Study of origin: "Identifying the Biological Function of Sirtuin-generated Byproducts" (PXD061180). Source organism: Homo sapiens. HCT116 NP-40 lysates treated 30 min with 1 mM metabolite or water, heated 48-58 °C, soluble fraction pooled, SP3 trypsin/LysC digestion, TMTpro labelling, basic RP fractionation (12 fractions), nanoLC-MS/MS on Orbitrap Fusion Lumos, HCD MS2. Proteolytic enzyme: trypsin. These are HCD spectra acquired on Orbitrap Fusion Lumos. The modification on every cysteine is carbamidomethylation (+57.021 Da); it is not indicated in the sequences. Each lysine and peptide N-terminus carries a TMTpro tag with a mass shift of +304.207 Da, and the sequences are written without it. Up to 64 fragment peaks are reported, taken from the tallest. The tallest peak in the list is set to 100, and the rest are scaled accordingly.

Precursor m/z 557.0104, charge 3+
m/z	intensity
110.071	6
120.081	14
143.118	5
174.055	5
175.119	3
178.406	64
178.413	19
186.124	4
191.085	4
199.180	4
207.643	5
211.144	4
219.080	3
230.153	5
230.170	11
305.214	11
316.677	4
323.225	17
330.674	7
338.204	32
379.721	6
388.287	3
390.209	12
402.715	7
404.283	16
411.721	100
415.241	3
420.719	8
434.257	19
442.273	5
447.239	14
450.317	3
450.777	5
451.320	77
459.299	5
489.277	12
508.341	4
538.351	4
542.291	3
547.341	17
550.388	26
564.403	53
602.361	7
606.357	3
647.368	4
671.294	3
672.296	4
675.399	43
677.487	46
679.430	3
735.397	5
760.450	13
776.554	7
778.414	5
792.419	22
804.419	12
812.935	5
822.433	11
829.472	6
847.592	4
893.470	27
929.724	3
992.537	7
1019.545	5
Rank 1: EIQM[+15.9949]AVLLK
Probability: 99%
Not ruled out: none in contention
Monoisotopic mass: 1668.0141 Da
Matched intensity: 39%
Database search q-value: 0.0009
Taxon: Homo sapiens
Residues whose order the peaks leave open: none
Fragment matches:
* 305.214 = intact tag
* 434.257 = b1
* 451.320 = y1
* 547.341 = b2
* 564.403 = y2
* 675.399 = b3
* 677.487 = y3
* 776.554 = y4
* 804.419 = b4-H2O
* 822.433 = b4
* 829.472 = b5-CH4SO
* 847.592 = y5
* 893.470 = b5
* 992.537 = b6